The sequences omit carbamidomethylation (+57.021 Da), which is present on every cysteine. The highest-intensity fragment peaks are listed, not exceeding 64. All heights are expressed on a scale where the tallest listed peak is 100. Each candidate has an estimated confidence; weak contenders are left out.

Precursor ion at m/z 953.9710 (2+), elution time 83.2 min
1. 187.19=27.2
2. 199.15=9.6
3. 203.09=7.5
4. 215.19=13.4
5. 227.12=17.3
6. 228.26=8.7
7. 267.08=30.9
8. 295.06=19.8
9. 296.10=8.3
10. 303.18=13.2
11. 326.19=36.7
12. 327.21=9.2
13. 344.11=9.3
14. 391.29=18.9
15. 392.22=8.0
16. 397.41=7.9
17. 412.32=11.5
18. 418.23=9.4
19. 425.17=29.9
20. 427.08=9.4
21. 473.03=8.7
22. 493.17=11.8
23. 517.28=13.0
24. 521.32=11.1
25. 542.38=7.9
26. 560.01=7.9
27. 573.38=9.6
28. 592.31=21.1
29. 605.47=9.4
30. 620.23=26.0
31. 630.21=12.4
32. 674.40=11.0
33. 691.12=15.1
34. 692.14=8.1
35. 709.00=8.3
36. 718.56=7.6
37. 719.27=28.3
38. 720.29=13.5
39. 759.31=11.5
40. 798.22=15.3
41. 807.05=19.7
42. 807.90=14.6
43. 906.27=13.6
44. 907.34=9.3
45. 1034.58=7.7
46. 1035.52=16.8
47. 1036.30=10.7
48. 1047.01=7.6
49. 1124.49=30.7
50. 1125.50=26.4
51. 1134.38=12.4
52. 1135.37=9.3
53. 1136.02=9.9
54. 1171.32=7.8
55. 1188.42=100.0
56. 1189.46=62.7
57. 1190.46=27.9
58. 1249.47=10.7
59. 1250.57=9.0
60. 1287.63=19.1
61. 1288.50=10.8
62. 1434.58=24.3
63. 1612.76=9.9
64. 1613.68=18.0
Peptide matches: {"M(+15.99)FPEVVPQVSDALSPM(+15.99)K": "fairly high"}
Theoretical neutral mass: 1905.9216 Da
Error: +3.1 ppm
Matched intensity: 40%
Backbone bonds with an ion: 5 of 16
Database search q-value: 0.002
Protein match: 4Fe-4S binding domain protein (HMPREF0389_01130, D6GSP3)
Organism: Filifactor alocis
Neutral mass: 1905.927 Da
Annotation: 267.08 is a2 | 295.06 is b2 | 391.29 is y3 | 493.17 is a4 | 592.31 is a5 | 620.23 is b5 | 719.27 is b6 | 720.29 is b6 M+1 | 759.31 is y7-18 | 807.05 is y15^2+ | 1188.42 is y11 | 1189.46 is y11 M+1 | 1287.63 is y12 | 1288.50 is y12 M+1 | 1612.76 is y15 | 1613.68 is b15

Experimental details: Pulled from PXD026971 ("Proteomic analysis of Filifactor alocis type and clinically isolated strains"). Source species: Filifactor alocis. Conditions of this sample: material: cells; medium: fastidious anaerobe agar; time: 3 days; extract: tryptic digest (PreOmics iST). The protein sample was treated with trypsin for digestion. Spectra were recorded on Orbitrap Fusion using HCD fragmentation. Fragment masses are of low resolution, good to about 0.5 m/z.